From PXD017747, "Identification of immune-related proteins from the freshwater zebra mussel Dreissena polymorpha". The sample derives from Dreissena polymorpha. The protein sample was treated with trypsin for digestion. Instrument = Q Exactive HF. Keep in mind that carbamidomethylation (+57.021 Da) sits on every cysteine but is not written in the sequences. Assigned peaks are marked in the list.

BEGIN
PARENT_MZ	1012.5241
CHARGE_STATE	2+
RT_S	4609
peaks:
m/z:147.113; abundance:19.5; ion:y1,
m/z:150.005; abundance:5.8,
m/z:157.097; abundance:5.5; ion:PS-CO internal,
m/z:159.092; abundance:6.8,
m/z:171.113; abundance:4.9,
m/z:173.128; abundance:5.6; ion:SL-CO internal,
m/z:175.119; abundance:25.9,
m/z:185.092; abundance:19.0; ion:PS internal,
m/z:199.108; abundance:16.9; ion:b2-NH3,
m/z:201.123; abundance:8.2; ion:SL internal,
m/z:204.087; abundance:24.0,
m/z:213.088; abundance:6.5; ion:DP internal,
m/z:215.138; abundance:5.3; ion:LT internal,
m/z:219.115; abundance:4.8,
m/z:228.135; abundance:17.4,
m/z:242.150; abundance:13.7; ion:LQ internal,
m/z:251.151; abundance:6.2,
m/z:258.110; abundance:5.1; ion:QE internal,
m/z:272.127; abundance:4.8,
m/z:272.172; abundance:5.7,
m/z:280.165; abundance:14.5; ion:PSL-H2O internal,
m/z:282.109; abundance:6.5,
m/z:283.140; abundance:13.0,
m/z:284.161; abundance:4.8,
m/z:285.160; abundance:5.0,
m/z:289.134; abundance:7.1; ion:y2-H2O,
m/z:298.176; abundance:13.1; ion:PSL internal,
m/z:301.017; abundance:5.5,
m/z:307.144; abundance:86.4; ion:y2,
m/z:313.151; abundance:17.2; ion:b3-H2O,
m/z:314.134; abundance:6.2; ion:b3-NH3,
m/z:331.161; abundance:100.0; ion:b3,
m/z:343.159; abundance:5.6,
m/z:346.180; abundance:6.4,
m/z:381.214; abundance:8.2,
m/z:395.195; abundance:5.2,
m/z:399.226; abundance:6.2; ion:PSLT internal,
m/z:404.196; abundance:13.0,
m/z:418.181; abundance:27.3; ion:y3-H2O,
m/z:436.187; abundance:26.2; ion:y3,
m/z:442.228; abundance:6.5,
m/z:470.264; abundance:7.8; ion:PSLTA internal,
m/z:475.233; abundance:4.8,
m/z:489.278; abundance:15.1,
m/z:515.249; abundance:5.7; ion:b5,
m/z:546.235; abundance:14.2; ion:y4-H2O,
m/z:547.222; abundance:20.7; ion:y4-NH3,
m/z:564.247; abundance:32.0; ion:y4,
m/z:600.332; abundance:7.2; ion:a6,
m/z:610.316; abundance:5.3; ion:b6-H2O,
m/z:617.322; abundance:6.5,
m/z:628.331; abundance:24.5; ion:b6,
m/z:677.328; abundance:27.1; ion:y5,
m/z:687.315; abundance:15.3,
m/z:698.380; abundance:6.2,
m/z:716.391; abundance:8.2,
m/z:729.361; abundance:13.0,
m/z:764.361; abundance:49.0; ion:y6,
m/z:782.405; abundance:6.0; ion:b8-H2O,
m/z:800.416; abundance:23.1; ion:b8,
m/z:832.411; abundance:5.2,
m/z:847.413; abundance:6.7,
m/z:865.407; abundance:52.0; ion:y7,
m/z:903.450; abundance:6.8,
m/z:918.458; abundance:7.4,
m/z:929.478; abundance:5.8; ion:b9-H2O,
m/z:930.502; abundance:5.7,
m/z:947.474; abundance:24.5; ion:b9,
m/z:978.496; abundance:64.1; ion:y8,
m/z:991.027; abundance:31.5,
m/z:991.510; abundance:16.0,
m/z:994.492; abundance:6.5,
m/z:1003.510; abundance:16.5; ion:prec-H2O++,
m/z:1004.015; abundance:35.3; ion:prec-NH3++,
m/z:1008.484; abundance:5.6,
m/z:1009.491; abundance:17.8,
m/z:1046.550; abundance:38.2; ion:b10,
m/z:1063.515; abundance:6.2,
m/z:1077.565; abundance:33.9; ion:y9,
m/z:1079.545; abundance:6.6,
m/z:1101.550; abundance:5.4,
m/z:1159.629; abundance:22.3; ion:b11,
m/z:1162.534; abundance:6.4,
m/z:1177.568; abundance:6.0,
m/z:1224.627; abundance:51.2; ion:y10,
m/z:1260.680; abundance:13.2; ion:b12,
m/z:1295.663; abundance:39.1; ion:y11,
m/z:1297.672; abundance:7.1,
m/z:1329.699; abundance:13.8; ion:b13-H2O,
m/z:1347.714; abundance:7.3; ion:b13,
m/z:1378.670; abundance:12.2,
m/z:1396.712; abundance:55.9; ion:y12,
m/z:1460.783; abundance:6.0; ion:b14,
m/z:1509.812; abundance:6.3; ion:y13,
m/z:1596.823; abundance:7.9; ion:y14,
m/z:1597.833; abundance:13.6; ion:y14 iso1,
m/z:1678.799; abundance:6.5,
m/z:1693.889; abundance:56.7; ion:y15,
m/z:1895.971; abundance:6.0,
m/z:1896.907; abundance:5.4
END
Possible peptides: {"KSDPSLTAFVLTSLQECK": 0.99}
Modifications: only the fixed ones
Error: +2.0 ppm
Matched intensity: 73%
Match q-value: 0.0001
Observed mass: 2023.034 Da
Residues the ladder does not order: K1-D3